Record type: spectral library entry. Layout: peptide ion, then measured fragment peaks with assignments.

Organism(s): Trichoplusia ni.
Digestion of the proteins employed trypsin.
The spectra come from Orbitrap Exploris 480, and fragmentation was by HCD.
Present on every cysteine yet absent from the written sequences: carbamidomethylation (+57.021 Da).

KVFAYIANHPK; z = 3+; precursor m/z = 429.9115
* [120.082,88] <imm. F>
* [129.103,153] <y1-H2O>
* [130.087,71] <y1-NH3>
* [136.077,451] <imm. Y>
* [143.083,39]
* [147.114,97] <y1>
* [157.135,686]
* [161.093,29]
* [175.120,175]
* [183.150,53]
* [185.130,207]
* [195.088,71]
* [211.146,28] <b2-NH3>
* [215.140,51]
* [243.135,49]
* [244.167,99] <y2>
* [244.636,52]
* [247.146,41]
* [250.154,44]
* [252.111,48]
* [255.147,27]
* [259.094,25]
* [264.153,29]
* [287.137,26]
* [289.164,33]
* [294.183,38]
* [301.131,67]
* [304.164,76]
* [311.185,40]
* [323.147,86]
* [326.168,40]
* [329.195,77]
* [342.159,37]
* [351.204,148]
* [358.154,46]
* [358.222,43]
* [360.170,26]
* [381.226,33] <y3>
* [386.218,143]
* [402.249,191]
* [412.233,123]
* [417.248,130]
* [446.280,53] <b4>
* [470.255,31]
* [488.264,150]
* [495.271,53] <y4>
* [499.267,28]
* [528.281,49]
* [546.292,267]
* [566.308,194] <y5>
* [581.351,53] <a5>
* [609.343,70] <b5>
* [612.387,94]
* [616.293,41]
* [640.382,145]
* [651.329,205]
* [657.326,127]
* [675.335,999]
* [679.393,64] <y6>
* [764.414,92]
* [775.450,68] <b7-H2O>
* [788.422,62]
* [803.445,95]
* [861.468,69]
Confidence: very high

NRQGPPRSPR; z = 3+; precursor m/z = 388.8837
* [129.103,97]
* [157.073,43]
* [158.094,44] <y1-NH3>
* [175.120,190] <y1>
* [186.112,46]
* [200.110,78] <b3++>
* [209.105,50]
* [214.623,42]
* [220.107,44] <b4-NH3++>
* [228.147,53]
* [228.621,203] <b4++>
* [237.099,42]
* [254.126,119] <b2-NH3>
* [268.634,50] <b5-NH3++>
* [271.153,136] <b2>
* [272.174,87] <y2>
* [306.685,70] <y5++>
* [345.195,46]
* [346.698,171] <y6-NH3++>
* [350.871,45] <y9+++>
* [352.178,85]
* [354.199,62]
* [355.212,169] <y6++>
* [357.854,175]
* [359.206,191] <y3>
* [363.528,71]
* [366.185,55]
* [369.203,94]
* [370.185,53]
* [371.859,71]
* [374.220,45]
* [374.878,44]
* [375.211,72] <y7-NH3++>
* [377.205,76]
* [377.535,111]
* [378.882,107]
* [382.883,148] <precursor-H2O+++>
* [383.210,999] <precursor-NH3+++>
* [383.722,407] <y7++>
* [399.212,79] <b3>
* [403.725,98] <b7++>
* [408.238,52] <internal-GPPR>
* [426.249,43]
* [428.239,80] <a4>
* [433.243,53]
* [439.203,111]
* [439.241,212] <y8-NH3++>
* [447.242,54] <b8++>
* [447.751,492] <y8++>
* [456.234,900] <b4>
* [495.769,57] <b9++>
* [496.276,77]
* [498.283,133] <y4-NH3>
* [504.774,323]
* [517.290,177] <y9-NH3++>
* [522.282,421]
* [552.330,50]
* [553.314,78]
* [565.799,53]
* [570.341,57]
* [574.310,62]
* [595.336,753] <y5-NH3>
* [638.331,57]
* [692.388,52] <y6-NH3>
Confidence: very high

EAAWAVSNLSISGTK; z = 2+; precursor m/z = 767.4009
* [129.103,70] <y1-H2O>
* [130.066,50]
* [130.087,46] <y1-NH3>
* [132.082,37]
* [141.067,32]
* [147.114,64] <y1>
* [155.083,40]
* [159.093,954] <imm. W>
* [173.094,124] <a2>
* [183.078,92] <b2-H2O>
* [187.088,129]
* [201.088,370] <b2>
* [201.125,31] <internal-LS>
* [202.083,32] <internal-SN>
* [212.104,30]
* [226.120,124]
* [230.130,186] <internal-AW-CO>
* [248.162,35] <y2>
* [254.115,161] <b3-H2O>
* [258.109,46]
* [258.125,384] <internal-AW>
* [272.126,404] <b3>
* [300.157,34]
* [305.185,103] <y3>
* [315.169,31] <internal-SNL>
* [329.163,196] <internal-AAW>
* [343.165,46]
* [345.170,128]
* [374.206,43] <y4-H2O>
* [384.191,77]
* [387.169,61]
* [392.216,370] <y4>
* [400.200,74] <internal-AAWA>
* [400.232,31]
* [402.201,47] <internal-SNLS>
* [412.201,159]
* [430.211,123] <a4>
* [440.195,266] <b4-H2O>
* [442.232,55]
* [458.206,125] <b4>
* [484.222,34]
* [485.273,38]
* [497.275,51]
* [501.250,41] <a5>
* [505.302,124] <y5>
* [511.232,114] <b5-H2O>
* [529.243,147] <b5>
* [592.333,287] <y6>
* [667.384,31]
* [705.421,128] <y7>
* [739.358,53]
* [750.364,33]
* [819.459,239] <y8>
* [888.484,68] <y9-H2O>
* [906.495,999] <y9>
* [924.471,30] <b9-H2O>
* [932.536,31]
* [972.546,54]
* [987.551,53] <y10-H2O>
* [1005.564,805] <y10>
* [1058.592,80] <y11-H2O>
* [1076.601,859] <y11>
* [1262.687,217] <y12>
* [1333.722,49] <y13>
Confidence: very high

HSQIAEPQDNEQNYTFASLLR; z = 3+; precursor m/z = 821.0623
* [120.082,37] <imm. F>
* [120.261,31]
* [136.077,111] <imm. Y>
* [175.120,169] <y1>
* [189.505,30]
* [216.100,39] <internal-SQ>
* [225.100,128] <b2>
* [226.121,145] <internal-PQ>
* [230.079,48] <internal-DN>
* [273.486,34]
* [288.205,75] <y2>
* [289.000,32]
* [305.138,75]
* [335.150,41] <b3-H2O>
* [341.148,166] <internal-PQD>
* [353.160,120] <b3>
* [394.398,33]
* [400.222,43] <internal-SQIA>
* [401.289,54] <y3>
* [410.167,33]
* [438.249,63] <a4>
* [455.192,94] <internal-PQDN>
* [466.243,257] <b4>
* [488.322,169] <y4>
* [519.271,62] <b5-H2O>
* [529.268,44]
* [537.281,307] <b5>
* [556.245,44]
* [559.359,278] <y5>
* [566.223,41]
* [584.235,150] <internal-PQDNE>
* [598.322,42]
* [601.266,51]
* [625.784,42]
* [638.327,64] <a6>
* [648.316,108] <b6-H2O>
* [666.326,999] <b6>
* [695.271,58]
* [706.429,431] <y6>
* [712.295,96] <internal-PQDNEQ>
* [807.478,615] <y7>
* [818.316,33]
* [826.338,63]
* [851.961,35]
* [874.408,34] <b8-NH3>
* [881.417,47]
* [891.437,110] <b8>
* [898.446,58] <y15++>
* [898.942,80] <y15++ isotope>
* [950.952,36]
* [970.541,388] <y8>
* [1006.465,74] <b9>
* [1067.565,77] <y9-NH3>
* [1084.586,473] <y9>
* [1195.624,99] <y10-NH3>
* [1212.638,206] <y10>
* [1249.553,67] <b11>
* [1325.668,40]
* [1341.691,71] <y11>
* [1455.753,52]
* [1491.649,39] <b13>
* [1531.398,36]
* [1570.781,48]
* [1912.033,52]
Confidence: very high